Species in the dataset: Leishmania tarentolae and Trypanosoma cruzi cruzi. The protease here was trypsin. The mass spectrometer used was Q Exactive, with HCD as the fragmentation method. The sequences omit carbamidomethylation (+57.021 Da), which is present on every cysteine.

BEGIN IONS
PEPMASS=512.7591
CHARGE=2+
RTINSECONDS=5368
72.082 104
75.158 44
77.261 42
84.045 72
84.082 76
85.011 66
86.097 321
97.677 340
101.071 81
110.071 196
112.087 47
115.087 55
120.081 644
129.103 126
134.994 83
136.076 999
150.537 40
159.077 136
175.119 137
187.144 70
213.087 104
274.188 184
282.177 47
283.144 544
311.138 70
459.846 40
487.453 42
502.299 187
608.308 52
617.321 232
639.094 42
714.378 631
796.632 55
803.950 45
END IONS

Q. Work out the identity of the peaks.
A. 72.082 is immonium V, 84.045 is immonium E-18, 112.087 is immonium R-17, 120.081 is immonium F, 136.076 is immonium Y, 175.119 is y1, 213.087 is int. PD, 274.188 is y2, 283.144 is a2, 311.138 is b2, 502.299 is y4, 617.321 is y5, 714.378 is y6

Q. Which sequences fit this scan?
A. YFPDVEVR [0.99]

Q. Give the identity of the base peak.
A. m/z: 136.076 | Ion: immonium Y | Description: the immonium ion of tyrosine